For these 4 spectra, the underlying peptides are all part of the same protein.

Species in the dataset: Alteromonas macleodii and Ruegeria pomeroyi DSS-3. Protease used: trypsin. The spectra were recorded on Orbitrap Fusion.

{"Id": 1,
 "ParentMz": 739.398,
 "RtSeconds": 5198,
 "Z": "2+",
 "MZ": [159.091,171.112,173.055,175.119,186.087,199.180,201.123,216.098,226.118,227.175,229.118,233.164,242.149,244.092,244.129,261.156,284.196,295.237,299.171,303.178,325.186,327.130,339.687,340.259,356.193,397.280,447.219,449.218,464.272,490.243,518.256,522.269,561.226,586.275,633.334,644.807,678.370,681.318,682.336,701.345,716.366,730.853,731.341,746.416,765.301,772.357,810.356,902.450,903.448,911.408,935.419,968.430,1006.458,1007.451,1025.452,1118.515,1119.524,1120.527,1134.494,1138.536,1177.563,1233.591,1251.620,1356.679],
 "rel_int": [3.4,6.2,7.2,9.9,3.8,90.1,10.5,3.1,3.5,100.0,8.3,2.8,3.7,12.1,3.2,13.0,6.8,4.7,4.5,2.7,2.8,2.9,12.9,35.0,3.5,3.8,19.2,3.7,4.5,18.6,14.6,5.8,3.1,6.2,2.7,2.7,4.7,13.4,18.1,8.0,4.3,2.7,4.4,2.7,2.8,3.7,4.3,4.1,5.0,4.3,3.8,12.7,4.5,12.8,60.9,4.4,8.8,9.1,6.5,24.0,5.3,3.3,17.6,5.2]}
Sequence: LILIGGTEYAGENK - 0.99
What each peak is: b2 = 227.175 | a2 = 199.180 | y10 = 1025.452 | b3 = 340.259 | y11 = 1138.536 | y4 = 447.219 | y12 = 1251.620 | y5 = 518.256 | y6 = 681.318 | y2 = 261.156 | y9 = 968.430 | EN internal = 244.092 | y11-H2O = 1120.527 | LIG internal = 284.196 | IG internal = 171.112 | y8 = 911.408 | y7 = 810.356 | ILIG internal = 397.280 | y2-NH3 = 244.129 | GGT internal = 216.098

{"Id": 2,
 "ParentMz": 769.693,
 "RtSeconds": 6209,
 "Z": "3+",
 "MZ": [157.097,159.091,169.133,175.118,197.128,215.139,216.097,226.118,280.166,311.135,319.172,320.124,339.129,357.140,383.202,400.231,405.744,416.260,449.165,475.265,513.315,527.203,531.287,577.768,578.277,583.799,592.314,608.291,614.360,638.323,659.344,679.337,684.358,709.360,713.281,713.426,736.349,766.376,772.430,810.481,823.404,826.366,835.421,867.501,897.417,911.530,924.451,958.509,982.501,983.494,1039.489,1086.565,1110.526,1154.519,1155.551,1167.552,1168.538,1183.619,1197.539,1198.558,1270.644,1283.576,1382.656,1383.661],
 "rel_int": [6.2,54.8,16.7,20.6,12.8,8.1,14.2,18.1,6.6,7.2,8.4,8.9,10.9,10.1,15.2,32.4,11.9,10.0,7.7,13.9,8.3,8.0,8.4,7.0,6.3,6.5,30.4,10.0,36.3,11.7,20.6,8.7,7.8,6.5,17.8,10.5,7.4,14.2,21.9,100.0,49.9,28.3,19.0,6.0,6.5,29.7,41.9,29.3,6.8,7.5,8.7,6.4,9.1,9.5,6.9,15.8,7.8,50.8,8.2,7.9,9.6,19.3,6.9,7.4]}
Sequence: HGATC[Carbamidomethyl]WLVNTGWTGGAYGVGSR - 0.99
What each peak is: Imm-W = 159.091 | y9 = 823.404 | y10 = 924.451 | y4-H2O = 400.231 | b7 = 826.366 | y1 = 175.118 | b6 = 713.281 | y12 = 1167.552 | TGG internal = 216.097 | y8 = 766.376 | y5 = 475.265 | y6 = 638.323 | b6 2+ = 357.140 | y11 = 1110.526 | y3 = 319.172 | b11 = 1197.539 | b5 = 527.203 | y7 = 709.360

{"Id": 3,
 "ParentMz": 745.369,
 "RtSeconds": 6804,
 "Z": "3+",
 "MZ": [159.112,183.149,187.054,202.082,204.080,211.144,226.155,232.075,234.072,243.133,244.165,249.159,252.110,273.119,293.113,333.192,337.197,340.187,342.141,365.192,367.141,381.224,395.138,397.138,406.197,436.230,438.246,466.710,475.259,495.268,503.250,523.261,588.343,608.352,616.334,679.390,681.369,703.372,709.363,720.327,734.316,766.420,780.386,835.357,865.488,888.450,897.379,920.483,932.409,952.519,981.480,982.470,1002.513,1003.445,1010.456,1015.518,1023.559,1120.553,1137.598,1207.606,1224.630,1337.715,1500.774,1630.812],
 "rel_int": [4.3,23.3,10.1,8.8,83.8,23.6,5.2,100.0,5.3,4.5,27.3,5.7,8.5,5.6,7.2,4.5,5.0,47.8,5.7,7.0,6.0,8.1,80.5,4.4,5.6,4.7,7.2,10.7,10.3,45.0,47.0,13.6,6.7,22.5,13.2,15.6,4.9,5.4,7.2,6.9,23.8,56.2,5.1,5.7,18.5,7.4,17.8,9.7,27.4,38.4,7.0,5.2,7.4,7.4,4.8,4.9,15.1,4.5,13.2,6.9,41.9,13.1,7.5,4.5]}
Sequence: C[Carbamidomethyl]AYPLEYISNASVSALGGHPK - 0.99
What each peak is: b2 = 232.075 | a2 = 204.080 | b3 = 395.138 | y8 = 766.420 | PLE internal = 340.187 | YPLE internal = 503.250 | y5 = 495.268 | y13 = 1224.630 | y10 = 952.519 | y2 = 244.165 | b6 = 734.316 | PL internal = 211.144 | PL-CO internal = 183.149 | y6 = 608.352 | y9 = 865.488 | b7 = 897.379 | y7 = 679.390 | y11 = 1023.559 | y12 = 1137.598 | PLEYI internal = 616.334 | y14 = 1337.715 | y18 2+ = 920.483 | SN internal = 202.082 | GGH internal = 252.110 | y3 = 381.224 | y15 = 1500.774 | EY internal = 293.113 | y4 = 438.246 | LGGH internal = 365.192 | y13-NH3 = 1207.606 | a3 = 367.141 | SNA internal = 273.119 | LEY internal = 406.197 | y2-H2O = 226.155 | a8 = 982.470 | b8 = 1010.456 | LE internal = 243.133

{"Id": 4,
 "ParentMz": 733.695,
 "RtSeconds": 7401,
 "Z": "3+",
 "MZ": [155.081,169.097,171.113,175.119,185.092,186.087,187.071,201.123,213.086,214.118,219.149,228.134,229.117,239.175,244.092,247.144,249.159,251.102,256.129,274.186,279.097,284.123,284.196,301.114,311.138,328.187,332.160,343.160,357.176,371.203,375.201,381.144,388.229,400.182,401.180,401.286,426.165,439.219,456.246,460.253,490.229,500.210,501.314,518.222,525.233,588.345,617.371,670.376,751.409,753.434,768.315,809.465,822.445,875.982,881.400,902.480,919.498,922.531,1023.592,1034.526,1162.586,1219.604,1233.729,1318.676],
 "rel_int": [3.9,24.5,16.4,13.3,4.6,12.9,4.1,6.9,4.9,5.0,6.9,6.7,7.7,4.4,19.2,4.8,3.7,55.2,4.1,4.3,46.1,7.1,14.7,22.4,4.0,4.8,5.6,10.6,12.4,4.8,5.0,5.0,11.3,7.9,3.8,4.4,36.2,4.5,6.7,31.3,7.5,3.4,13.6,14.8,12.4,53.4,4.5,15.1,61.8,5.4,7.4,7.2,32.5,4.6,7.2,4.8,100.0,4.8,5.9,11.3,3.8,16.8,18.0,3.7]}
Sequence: DYFVQDLVGGADPAYSINVR - 0.99
What each peak is: y8 = 919.498 | y6 = 751.409 | a2 = 251.102 | y5 = 588.345 | b2 = 279.097 | b3 = 426.165 | y7 = 822.445 | y8 2+ = 460.253 | PA internal = 169.097 | GGAD internal = 301.114 | QD internal = 244.092 | y12 = 1219.604 | y4 = 501.314 | y1 = 175.119 | GGA internal = 186.087 | b4 = 525.233 | QDL internal = 357.176 | y9 = 1034.526 | y3 = 388.229 | VQD internal = 343.160 | DL internal = 229.117 | FVQD internal = 490.229 | b6 = 768.315 | b7 = 881.400 | ADP internal = 284.123 | FV-CO internal = 219.149 | SI internal = 201.123 | VQ internal = 228.134 | VQDL internal = 456.246 | PAY internal = 332.160 | FVQ internal = 375.201 | NV internal = 214.118 | DP internal = 213.086 | DLV internal = 328.187 | y8-NH3 = 902.480 | y3-NH3 = 371.203 | FV internal = 247.144 | DP-CO internal = 185.092 | y2 = 274.186 | AD internal = 187.071 | YF internal = 311.138 | y11 = 1162.586 | y13 = 1318.676

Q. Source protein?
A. Phosphoenolpyruvate carboxykinase (ATP) (pckA, Q5LVJ2, Ruegeria pomeroyi).

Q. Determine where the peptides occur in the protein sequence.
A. DYFVQDLVGGADPAYSINVR (105-124), LILIGGTEYAGENK (186-199), CAYPLEYISNASVSALGGHPK (325-345), HGATCWLVNTGWTGGAYGVGSR (422-443).

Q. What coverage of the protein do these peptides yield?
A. 77 of 532 residues, which is 14%.